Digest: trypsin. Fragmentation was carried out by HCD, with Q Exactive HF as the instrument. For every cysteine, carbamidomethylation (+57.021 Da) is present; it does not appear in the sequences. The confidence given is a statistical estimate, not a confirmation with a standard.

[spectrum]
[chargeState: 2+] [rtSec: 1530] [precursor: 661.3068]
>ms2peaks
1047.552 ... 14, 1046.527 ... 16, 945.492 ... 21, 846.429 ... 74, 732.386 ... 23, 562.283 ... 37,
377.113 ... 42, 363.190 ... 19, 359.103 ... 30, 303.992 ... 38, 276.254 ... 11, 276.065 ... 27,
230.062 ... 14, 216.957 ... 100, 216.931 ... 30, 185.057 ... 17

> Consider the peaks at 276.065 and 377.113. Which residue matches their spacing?
Here the gap is 101.048, a match for threonine (T) with its residue mass of 101.048.

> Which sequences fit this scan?
  CDTVNAVAQSEK - firm

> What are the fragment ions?
363.190 y3, 562.283 y5, 732.386 y7, 846.429 y8, 945.492 y9, 276.065 b2, 377.113 b3, 359.103 b3-H2O

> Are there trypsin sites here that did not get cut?
Missed sites: 0.

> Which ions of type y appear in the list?
y3, y5, y7, y8 and y9.

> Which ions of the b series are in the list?
b2 and b3.

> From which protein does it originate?
Enolase-phosphatase E1 (si:ch211-137a8.4, X1WH50), residues 606 to 617.